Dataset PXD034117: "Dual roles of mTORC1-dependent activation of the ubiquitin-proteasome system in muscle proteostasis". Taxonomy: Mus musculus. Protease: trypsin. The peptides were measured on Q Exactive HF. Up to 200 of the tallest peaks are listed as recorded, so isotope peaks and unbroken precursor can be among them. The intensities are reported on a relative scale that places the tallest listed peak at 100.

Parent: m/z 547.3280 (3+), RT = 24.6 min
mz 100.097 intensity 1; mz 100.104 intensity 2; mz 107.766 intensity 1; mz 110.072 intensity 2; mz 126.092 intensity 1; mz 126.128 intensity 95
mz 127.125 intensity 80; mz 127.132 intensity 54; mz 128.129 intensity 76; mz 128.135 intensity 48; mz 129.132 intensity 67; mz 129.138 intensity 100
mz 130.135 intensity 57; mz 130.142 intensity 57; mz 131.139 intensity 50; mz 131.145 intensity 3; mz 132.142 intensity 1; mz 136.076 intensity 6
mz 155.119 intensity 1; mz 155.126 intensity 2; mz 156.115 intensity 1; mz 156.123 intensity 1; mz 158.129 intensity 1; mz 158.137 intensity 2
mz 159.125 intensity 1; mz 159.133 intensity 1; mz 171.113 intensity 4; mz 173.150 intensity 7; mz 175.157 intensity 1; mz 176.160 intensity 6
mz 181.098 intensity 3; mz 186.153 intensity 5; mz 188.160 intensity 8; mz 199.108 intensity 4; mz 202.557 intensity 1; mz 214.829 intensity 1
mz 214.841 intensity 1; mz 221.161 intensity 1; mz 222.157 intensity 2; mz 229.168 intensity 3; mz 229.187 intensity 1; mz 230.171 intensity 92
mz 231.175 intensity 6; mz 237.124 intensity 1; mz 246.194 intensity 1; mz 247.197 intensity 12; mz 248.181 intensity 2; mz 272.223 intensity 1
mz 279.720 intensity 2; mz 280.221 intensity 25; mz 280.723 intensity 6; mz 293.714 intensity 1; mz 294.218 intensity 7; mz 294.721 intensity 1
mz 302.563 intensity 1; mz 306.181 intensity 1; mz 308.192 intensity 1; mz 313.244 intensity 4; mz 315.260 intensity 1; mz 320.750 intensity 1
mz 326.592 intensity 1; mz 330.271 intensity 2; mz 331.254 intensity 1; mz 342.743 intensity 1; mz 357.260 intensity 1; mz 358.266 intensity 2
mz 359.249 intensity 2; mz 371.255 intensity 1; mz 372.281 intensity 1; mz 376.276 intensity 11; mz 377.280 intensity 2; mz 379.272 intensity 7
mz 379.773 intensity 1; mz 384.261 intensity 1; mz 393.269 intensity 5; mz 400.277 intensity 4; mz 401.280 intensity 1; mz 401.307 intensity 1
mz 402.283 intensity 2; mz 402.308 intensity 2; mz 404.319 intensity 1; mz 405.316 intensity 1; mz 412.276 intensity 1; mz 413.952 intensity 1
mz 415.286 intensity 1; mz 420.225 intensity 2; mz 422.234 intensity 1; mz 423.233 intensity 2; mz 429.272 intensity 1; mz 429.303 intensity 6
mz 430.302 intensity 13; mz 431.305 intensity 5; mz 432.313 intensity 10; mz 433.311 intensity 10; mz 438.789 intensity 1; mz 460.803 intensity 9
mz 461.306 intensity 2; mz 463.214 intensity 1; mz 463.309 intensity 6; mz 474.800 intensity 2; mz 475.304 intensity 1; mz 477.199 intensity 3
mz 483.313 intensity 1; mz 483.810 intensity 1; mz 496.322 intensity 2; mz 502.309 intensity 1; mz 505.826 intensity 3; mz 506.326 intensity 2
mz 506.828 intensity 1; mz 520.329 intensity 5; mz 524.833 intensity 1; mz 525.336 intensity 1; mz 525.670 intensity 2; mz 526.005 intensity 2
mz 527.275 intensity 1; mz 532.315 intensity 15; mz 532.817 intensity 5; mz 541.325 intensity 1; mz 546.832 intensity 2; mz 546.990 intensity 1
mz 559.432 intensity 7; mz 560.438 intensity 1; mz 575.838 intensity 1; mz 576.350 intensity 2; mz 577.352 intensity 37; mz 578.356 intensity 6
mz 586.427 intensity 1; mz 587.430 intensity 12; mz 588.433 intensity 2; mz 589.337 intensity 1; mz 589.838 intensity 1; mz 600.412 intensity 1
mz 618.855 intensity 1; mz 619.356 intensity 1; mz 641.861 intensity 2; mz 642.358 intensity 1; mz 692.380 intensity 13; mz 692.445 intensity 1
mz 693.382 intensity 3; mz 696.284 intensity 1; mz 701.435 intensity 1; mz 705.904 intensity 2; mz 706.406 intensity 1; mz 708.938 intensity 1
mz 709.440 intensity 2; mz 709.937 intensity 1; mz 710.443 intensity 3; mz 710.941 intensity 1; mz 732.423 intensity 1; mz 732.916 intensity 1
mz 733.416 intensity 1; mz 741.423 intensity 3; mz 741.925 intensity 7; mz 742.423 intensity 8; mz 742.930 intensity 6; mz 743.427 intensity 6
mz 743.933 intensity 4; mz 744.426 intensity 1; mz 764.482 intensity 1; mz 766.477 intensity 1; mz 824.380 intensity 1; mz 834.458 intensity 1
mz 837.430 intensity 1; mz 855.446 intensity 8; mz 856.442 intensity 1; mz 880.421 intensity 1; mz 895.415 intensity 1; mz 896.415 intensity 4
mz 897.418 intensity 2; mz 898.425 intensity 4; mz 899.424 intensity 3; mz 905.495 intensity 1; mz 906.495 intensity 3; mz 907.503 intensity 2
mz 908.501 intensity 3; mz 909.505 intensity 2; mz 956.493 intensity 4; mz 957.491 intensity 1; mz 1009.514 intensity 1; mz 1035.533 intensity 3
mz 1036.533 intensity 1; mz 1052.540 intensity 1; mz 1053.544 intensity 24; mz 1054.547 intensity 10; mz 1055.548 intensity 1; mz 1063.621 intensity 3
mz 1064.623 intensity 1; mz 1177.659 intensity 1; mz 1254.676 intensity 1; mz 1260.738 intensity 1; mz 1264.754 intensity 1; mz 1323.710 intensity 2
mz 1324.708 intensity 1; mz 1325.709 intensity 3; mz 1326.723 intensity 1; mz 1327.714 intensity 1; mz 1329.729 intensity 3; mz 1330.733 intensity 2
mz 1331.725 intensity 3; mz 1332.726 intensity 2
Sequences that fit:
1) [TMT6plex]-K[TMT6plex]PTYDGGSK[TMT6plex] | 0.99
Molecular formula: C65[13C]12H125N14[15N]3O21; Calculated monoisotopic mass: 1638.9550 Da; Precursor mass error: +4.4 ppm; Explained intensity: 74%; Bond coverage: 8 of 8; Protein's organism: Mus musculus; Neutral mass: 1638.962 Da
Annotation: 126.13 (reporter), 127.13 (reporter), 127.13 (reporter), 128.13 (reporter), 128.14 (reporter), 129.13 (reporter), 129.14 (reporter), 130.14 (reporter), 130.14 (reporter), 131.14 (reporter), 131.15 (reporter), 132.14 (reporter 13C), 136.08 (imm Y), 230.17 (whole tag), 231.18 (whole tag 13C), 294.22 (b1 2+), 294.72 (b1 2+ 13C), 342.74 (b2 2+), 358.27 (y1-H2O), 359.25 (y1-NH3), 376.28 (y1), 377.28 (y1 13C), 384.26 (b3-H2O 2+), 393.27 (b3 2+), 463.31 (y2), 474.80 (b4 2+), 475.30 (b4 2+ 13C), 477.20 (int. PTYD), 520.33 (y3), 527.28 (y8 2+), 532.32 (b5 2+), 532.82 (b5 2+ 13C), 541.33 (prec-H2O 3+), 559.43 (a1), 560.44 (a1 13C), 577.35 (y4), 578.36 (y4 13C), 587.43 (b1), 588.43 (b1 13C), 589.34 (b7 2+), 589.84 (b7 2+ 13C), 692.38 (y5), 693.38 (y5 13C), 837.43 (y6-H2O), 855.45 (y6), 956.49 (y7), 957.49 (y7 13C), 1035.53 (y8-H2O), 1036.53 (y8-H2O 13C), 1053.54 (y8), 1054.55 (y8 13C), 1055.55 (y8 13C2), 1063.62 (b5), 1064.62 (b5 13C), 1177.66 (b7)